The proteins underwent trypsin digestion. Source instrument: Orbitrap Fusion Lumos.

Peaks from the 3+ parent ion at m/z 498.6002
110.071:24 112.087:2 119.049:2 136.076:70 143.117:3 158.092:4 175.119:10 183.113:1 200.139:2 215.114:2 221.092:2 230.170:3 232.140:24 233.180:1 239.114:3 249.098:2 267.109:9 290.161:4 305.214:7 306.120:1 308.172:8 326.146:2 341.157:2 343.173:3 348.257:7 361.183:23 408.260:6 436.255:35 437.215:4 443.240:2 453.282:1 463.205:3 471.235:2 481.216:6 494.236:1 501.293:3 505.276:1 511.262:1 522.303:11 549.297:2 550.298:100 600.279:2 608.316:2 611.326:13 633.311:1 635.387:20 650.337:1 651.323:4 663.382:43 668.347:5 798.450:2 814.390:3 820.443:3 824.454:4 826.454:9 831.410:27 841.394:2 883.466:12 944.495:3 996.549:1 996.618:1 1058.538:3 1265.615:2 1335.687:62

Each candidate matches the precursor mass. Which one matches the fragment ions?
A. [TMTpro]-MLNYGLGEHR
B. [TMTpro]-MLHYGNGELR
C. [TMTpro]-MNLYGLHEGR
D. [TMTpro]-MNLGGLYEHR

The peptide is [TMTpro]-MNLYGLHEGR (C). Matched b and y ions per candidate: 10 for A, 3 for B, 13 for C and 7 for D.

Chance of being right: 99%
Matched peaks:
110.071  H immonium
112.087  R-NH3 immonium
136.076  Y immonium
158.092  y1-NH3
175.119  y1
215.114  y2-NH3
221.092  internal YG
232.140  y2
239.114  internal HE-CO
249.098  internal HE-H2O
267.109  internal HE
305.214  whole tag
308.172  internal GLH
343.173  y3-H2O
361.183  y3
408.260  a1
436.255  b1
437.215  internal GLHE
471.235  internal YGLH
481.216  y4-NH3
522.303  a2
550.298  b2
611.326  y5
635.387  a3
650.337  y6-H2O
651.323  y6-NH3
663.382  b3
668.347  y6
814.390  y7-NH3
831.410  y7
883.466  b5
944.495  y8
996.549  b6
1058.538  y9